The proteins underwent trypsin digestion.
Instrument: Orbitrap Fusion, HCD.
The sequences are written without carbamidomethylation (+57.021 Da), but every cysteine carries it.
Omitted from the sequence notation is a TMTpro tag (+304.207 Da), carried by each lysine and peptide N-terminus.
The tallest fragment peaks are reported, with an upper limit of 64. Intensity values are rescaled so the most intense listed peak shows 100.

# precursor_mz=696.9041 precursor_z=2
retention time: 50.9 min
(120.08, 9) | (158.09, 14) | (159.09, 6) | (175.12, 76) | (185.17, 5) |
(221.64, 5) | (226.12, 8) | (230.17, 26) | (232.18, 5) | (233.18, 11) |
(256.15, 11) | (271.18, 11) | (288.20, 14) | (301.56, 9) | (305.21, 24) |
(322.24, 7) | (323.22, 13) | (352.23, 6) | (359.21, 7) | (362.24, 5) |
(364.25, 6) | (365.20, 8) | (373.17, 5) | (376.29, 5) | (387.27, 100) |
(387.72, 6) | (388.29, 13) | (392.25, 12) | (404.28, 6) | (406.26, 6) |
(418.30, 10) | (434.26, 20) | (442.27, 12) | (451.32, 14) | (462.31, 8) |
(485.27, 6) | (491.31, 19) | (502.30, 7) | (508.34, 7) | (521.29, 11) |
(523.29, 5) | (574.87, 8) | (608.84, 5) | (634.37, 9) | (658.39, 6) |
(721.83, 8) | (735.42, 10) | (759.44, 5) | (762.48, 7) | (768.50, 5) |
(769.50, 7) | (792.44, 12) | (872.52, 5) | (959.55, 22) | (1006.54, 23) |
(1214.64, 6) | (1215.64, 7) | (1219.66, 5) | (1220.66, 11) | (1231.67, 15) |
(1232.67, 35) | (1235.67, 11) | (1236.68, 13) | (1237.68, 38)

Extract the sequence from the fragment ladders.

The neutral mass of the precursor (m/z 696.9041, 2+) is 1391.794 Da.

y series, C-terminal end first, starting from the mass of water plus a proton (19.018):
y1 175.12: +156.10 = R
y2 288.20: +113.08 = L/I
y3 387.27: +99.07 = V
y4 502.30: +115.03 = D
y? 658.39: +156.09 = a gap that fits R, or G + V (order open)
y? 759.44: +101.05 = T
y? 872.52: +113.08 = L/I
y? 959.55: +87.03 = S
Step from the final y ion to the whole peptide (MH+): 433.25 = E with the terminal +304.21

The b ladder begins at 1.007 (a proton) and is read from the N-terminus:
b1 434.26: +433.25 = E with the terminal +304.21
b2 521.29: +87.03 = S
b3 634.37: +113.08 = L/I
b4 735.42: +101.05 = T
b5 792.44: +57.02 = G
b7 1006.54: +214.10 = a gap that fits D + V (order open)
Taking water and the last b ion from MH+ leaves 368.25 = a stretch of undetermined residues

Given the precursor mass, the b ion at 792.44 and the y ion at 502.30 break bonds that are 99.07 apart: V

The sequence assigned to this spectrum is ESLTGVDVLR, and its computed mass is 1391.794 Da. Telling L from I takes more than these masses.

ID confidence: 99%
Ion assignments: [(175.12, "y1"), (288.20, "y2"), (387.27, "y3"), (502.30, "y4"), (658.39, "y6"), (759.44, "y7"), (872.52, "y8"), (959.55, "y9"), (434.26, "b1"), (521.29, "b2"), (634.37, "b3"), (735.42, "b4"), (792.44, "b5"), (1006.54, "b7"), (158.09, "y1-NH3"), (271.18, "y2-NH3"), (485.27, "y4-NH3"), (406.26, "a1"), (373.17, "internal TGVD"), (305.21, "intact tag")]